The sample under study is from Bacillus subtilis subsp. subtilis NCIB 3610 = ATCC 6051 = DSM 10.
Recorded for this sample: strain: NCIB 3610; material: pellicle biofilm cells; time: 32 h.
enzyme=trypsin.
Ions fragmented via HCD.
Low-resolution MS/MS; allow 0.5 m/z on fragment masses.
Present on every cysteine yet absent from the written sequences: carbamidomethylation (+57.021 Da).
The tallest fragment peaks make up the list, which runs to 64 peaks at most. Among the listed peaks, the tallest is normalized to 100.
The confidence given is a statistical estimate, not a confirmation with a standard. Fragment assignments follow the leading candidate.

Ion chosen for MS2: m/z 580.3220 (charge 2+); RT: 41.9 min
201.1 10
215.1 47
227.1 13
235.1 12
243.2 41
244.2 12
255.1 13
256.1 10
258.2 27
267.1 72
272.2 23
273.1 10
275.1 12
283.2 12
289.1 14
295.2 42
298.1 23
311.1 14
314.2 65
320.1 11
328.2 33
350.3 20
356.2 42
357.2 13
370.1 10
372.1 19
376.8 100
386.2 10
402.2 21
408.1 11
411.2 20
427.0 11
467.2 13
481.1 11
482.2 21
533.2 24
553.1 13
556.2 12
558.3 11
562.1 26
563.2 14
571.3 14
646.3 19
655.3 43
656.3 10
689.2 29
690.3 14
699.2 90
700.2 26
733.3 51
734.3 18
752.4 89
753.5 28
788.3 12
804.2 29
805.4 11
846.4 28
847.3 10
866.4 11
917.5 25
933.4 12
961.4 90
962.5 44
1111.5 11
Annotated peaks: 289.1 is y3; 402.2 is y4; 699.2 is y7; 350.3 is y7^2; 846.4 is y8; 961.4 is y9; 314.2 is b3; 558.3 is b5; 201.1 is y2-NH3; 272.2 is y3-NH3; 571.3 is parent-H2O^2; 700.2 is y7 isotope; 847.3 is y8 isotope; 962.5 is y9 isotope
Peptide matches:
1. VVDFPAELAAK (firm)
PTMs: none
Elemental formula: C54H86N12O16
Mass error: +0.8 ppm
Intensity explained: 28%
Backbone bonds with an ion: 6 of 10
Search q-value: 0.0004
Protein: Uncharacterized protein YccF (yccF, O34478)
Location: 26-36
Species: Bacillus subtilis